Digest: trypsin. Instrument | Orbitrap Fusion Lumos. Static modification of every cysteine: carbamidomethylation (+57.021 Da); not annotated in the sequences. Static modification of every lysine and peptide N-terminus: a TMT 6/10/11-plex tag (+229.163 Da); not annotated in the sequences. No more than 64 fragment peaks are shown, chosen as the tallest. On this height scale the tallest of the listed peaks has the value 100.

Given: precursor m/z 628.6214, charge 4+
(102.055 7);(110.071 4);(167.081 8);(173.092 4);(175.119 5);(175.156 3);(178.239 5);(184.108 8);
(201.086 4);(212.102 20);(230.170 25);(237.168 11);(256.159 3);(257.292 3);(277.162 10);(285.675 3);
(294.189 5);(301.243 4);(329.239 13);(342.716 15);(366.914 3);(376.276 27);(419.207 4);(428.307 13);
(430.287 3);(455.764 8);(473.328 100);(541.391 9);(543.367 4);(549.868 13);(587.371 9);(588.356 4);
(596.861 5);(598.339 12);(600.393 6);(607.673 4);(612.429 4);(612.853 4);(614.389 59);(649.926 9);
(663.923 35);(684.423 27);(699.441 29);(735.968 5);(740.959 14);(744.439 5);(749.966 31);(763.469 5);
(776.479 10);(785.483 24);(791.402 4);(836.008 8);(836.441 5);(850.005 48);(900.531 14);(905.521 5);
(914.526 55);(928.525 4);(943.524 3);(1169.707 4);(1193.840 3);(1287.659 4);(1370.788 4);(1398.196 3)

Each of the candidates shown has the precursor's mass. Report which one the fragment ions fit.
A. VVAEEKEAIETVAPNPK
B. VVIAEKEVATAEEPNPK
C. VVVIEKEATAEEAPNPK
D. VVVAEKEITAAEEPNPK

B. Matched fragment ions of the b and y series: 10 for A, 19 for B, 12 for C and 14 for D.

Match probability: 0.99
Matched peaks: {"y1": 376.276, "y2": 473.328, "y2(2+)": 237.168, "y3": 587.371, "y3(2+)": 294.189, "y4": 684.423, "y4(2+)": 342.716, "b1": 329.239, "b2": 428.307, "b3": 541.391, "b4": 612.429, "b6(2+)": 549.868, "b7(2+)": 614.389, "b8(2+)": 663.923, "b9(2+)": 699.441, "b10(2+)": 749.966, "b11(2+)": 785.483, "b12(2+)": 850.005, "b13(2+)": 914.526, "y3-17(2+)": 285.675, "b10-18(2+)": 740.959, "b11-18(2+)": 776.479, "b13-18(2+)": 905.521, "a1": 301.243, "internal-AT": 173.092, "internal-PN-28": 184.108, "internal-AE": 201.086, "internal-PN": 212.102, "immonium E": 102.055, "cleaved tag": 230.170}